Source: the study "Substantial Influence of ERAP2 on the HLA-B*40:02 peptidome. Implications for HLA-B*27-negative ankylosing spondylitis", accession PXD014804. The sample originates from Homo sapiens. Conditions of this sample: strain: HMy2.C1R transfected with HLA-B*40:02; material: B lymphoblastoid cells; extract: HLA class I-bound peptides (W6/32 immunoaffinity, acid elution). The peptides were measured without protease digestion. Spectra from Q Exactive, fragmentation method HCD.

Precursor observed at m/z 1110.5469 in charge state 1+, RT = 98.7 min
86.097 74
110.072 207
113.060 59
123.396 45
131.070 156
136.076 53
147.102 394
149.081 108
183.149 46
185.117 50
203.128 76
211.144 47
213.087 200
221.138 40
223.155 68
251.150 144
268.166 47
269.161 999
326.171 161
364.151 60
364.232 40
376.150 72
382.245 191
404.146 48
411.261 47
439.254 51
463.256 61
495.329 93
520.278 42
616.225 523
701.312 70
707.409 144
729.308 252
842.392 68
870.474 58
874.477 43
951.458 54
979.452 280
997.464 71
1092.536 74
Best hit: [Gln->pyro-Glu]-QEYPDLIHI
Chance of being right: 99%
Modifications: cyclisation to pyroglutamate on the N-terminus | Chemical formula: C52H75N11O16 | Error: +0.3 ppm | Explained intensity: 73% | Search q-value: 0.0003 | Stretches of unproven order: Q1-E2, P4-D5
Fragment annotation: {"y2": 269.161, "y3": 382.245, "y4": 495.329, "y6": 707.409, "y7": 870.474, "b3": 404.146, "b5": 616.225, "b6": 729.308, "b7": 842.392, "b8": 979.452, "y2-H2O": 251.150, "y3-H2O": 364.232, "a2": 213.087, "a3": 376.150, "a6": 701.312, "a8": 951.458, "parent-H2O": 1092.536, "internal-PDL": 326.171, "internal-PDLI": 439.254, "imm(L/I)": 86.097, "imm(H)": 110.072, "imm(Y)": 136.076}